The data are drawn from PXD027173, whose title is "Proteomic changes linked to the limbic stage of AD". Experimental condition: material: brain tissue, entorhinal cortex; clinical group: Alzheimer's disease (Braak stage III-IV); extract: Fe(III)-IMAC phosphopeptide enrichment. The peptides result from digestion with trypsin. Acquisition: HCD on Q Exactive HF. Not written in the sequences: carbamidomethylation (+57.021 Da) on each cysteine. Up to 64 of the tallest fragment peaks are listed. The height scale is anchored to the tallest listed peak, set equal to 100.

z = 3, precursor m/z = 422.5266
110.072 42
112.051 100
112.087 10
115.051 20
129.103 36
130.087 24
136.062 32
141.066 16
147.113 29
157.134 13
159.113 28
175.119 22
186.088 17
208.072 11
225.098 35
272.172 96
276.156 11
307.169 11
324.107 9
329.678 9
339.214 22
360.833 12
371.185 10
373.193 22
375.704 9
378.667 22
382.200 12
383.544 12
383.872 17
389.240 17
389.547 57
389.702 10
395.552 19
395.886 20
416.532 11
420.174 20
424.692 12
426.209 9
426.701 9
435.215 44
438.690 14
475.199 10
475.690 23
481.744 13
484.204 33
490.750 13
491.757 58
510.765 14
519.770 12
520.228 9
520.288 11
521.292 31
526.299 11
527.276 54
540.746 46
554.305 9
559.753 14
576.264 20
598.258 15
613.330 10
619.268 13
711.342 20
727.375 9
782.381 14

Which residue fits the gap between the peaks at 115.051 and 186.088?
The two peaks differ by 71.037; this matches alanine (A), residue mass 71.037.

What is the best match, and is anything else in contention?
GGALQDRES(+79.97)PR
Estimated confidence: 0.99

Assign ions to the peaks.
| m/z | ion |
|---|---|
| 272.172 | y2 |
| 491.757 | y8-H3PO4++ |
| 527.276 | y9-H3PO4++ |
| 540.746 | y8++ |
| 435.215 | y7-H3PO4++ |
| 484.204 | y7++ |
| 475.690 | y7-NH3++ |
| 175.119 | y1 |
| 115.051 | b2 |
| 576.264 | y9++ |
| 420.174 | y6++ |
| 186.088 | b3 |
| 360.833 | y8+++ |
| 475.199 | y7-H2O++ |
| 112.087 | imm. R-NH3 |
| 371.185 | y6-H3PO4++ |